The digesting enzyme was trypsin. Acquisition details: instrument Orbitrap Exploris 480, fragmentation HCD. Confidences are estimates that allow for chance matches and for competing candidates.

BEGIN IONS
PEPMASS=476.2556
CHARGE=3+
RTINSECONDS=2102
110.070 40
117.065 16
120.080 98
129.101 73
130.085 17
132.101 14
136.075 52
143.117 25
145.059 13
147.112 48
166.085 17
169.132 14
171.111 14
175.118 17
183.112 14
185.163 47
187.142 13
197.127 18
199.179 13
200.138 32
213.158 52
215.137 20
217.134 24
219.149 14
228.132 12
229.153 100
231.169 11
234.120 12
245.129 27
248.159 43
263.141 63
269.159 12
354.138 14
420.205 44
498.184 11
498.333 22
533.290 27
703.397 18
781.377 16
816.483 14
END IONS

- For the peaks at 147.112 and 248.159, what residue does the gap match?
  It works out to 101.047, which fits threonine (T) (residue mass 101.048).

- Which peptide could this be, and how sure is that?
  GSESHILGLIGDTK, 85%

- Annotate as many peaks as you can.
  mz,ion
147.112,y1+
248.159,y2+
420.205,y4+
533.290,y5+
703.397,y7+
816.483,y8+
145.059,b2+
498.184,b5+
781.377,b8+
129.101,y1-H2O+
130.085,y1-NH3+
117.065,a2+
354.138,internal ESH
110.070,immonium H

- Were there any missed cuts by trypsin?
  None.

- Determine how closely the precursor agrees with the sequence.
  Theoretical m/z 476.2561; mass error -1.0 ppm.

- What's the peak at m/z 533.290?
  Identity of m/z 533.290: y5+ - the last 5 residues (IGDTK), charge 1+.